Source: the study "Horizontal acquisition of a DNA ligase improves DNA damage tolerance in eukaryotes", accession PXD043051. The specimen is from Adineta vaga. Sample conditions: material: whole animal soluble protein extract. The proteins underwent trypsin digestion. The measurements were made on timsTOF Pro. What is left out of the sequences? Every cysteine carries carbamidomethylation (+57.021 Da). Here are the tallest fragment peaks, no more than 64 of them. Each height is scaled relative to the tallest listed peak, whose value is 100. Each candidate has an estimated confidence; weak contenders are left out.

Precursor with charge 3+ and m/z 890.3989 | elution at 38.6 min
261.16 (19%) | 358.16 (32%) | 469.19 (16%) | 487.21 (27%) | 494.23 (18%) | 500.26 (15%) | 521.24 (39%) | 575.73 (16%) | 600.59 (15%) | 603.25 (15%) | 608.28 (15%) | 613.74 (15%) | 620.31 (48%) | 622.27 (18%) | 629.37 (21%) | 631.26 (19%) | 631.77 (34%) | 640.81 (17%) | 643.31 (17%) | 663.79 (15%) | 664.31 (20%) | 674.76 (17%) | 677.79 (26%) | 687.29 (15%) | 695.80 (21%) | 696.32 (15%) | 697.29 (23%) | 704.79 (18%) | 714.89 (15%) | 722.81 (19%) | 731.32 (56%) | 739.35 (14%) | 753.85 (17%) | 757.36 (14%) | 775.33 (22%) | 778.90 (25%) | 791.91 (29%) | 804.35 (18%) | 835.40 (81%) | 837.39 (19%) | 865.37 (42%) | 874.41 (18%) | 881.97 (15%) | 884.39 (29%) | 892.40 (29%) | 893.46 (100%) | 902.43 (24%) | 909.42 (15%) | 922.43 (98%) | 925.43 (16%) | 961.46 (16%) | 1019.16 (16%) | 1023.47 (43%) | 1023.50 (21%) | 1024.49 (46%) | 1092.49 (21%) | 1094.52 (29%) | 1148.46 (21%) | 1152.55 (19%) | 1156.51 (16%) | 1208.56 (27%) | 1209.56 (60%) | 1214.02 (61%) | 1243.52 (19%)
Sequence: ELDEM(+15.99)NDRLEEAGGATSSQVEMNK - 50%; alternatively EIDEM(+15.99)NDRLEEAGGATSSQVEMNK - 50%
Ions assigned under the best match: y2 +NK 261.16, y4 +EM 521.24, y5 +V 620.31, y7 +SQ 835.40, y8 +S 922.43, y9 +T 1023.47, y10 +A 1094.52, y12 +GG 1208.56, y18++ 961.46, y21++ +EM(+15.99)N 1156.51, y22++ +D 1214.02, b3 +ELD 358.16, b4 +E 487.21, b10++ 631.26, b11++ +E 695.80, b12++ +A 731.32, y14-NH3++ 696.32, b4-H2O 469.19, b10-H2O 1243.52, b10-H2O++ 622.27, b11-NH3++ 687.29, b12-NH3++ 722.81, b16-H2O++ 865.37, precursor-H2O+++ 884.39, y9 isotope 1024.49